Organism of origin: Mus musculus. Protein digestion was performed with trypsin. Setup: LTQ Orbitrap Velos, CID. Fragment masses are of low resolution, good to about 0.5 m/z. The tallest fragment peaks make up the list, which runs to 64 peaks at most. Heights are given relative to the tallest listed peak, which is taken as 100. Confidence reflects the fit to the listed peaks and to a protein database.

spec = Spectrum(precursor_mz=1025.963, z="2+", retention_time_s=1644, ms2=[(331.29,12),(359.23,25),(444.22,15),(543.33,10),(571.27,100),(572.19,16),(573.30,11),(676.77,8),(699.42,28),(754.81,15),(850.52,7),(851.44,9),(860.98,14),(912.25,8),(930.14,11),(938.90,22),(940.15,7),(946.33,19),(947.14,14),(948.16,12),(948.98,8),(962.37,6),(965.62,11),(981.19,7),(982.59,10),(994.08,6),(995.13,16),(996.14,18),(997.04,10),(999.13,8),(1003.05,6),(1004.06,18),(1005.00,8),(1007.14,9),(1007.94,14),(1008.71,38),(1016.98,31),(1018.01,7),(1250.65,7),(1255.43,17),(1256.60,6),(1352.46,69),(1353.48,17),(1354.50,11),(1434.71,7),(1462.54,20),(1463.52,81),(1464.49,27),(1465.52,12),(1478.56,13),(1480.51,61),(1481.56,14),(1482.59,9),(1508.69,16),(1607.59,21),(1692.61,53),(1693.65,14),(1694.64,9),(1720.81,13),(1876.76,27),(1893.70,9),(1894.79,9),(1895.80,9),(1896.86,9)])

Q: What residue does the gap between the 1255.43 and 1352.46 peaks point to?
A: The spacing comes out at 97.03. That corresponds to proline (P), residue mass 97.05.

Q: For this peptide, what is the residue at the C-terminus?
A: R, that is, arginine.

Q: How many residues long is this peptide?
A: It has 14 residues.

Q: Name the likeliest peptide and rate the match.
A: (tmt)-EPDQPPC(nem)C(nem)EEPTAR
Posterior probability: 99%
Competing matches: none

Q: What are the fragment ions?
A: a1 at 331.29; b1 at 359.23; y4 at 444.22; a3 at 543.33; b3 at 571.27; b3+i at 572.19; y5 at 573.30; y10²⁺ at 676.77; b4 at 699.42; y7-H2O at 912.25; p-H2O²⁺ at 1016.98; y9 at 1255.43; y9+i at 1256.60; y10 at 1352.46; y10+i at 1353.48; y11-H2O at 1462.54; y11-NH3 at 1463.52; y11-NH3+i at 1464.49; b9 at 1478.56; y11 at 1480.51; y11+i at 1481.56; b10 at 1607.59; y13 at 1692.61; y13+i at 1693.65; b13 at 1876.76

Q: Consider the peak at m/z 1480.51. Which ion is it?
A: It is y11 at m/z 1480.51: the last 11 residues (QPPCCEEPTAR), charge 1+.

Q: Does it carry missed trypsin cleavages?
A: No, none.